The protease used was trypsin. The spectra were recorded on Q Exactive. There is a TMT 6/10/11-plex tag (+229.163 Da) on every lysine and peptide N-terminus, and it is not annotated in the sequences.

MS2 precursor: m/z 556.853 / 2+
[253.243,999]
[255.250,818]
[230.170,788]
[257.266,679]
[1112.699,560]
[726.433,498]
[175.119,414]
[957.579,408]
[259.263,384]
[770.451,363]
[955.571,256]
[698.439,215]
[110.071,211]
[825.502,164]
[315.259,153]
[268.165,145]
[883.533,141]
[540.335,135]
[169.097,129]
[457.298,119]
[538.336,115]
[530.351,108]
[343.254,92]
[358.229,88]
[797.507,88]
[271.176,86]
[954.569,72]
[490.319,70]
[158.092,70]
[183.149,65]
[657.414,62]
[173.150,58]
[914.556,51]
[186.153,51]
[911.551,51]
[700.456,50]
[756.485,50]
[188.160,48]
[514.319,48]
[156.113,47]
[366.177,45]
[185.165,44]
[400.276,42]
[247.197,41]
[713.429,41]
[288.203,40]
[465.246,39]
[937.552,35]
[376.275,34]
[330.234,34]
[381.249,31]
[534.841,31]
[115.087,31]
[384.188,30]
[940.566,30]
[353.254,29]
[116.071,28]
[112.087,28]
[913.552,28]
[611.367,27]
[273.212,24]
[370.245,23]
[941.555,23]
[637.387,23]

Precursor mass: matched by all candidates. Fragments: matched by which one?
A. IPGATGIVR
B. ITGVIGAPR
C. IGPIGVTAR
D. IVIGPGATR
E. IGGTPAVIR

Result: E, IGGTPAVIR.

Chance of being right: 99%
Ion assignments: 230.170 cleaved tag, 1112.699 prec, 726.433 b_6, 175.119 y_1, 770.451 y_8, 698.439 a_6, 825.502 b_7, 315.259 a_1, 268.165 internal PAV, 540.335 b_4-18, 457.298 b_3, 538.336 y_5-17, 343.254 b_1, 797.507 a_7, 271.176 y_2-17, 158.092 y_1-17, 400.276 b_2, 713.429 y_7, 288.203 y_2, 381.249 internal PAVI, 112.087 immonium R-17, 370.245 y_3-17, 637.387 b_5-18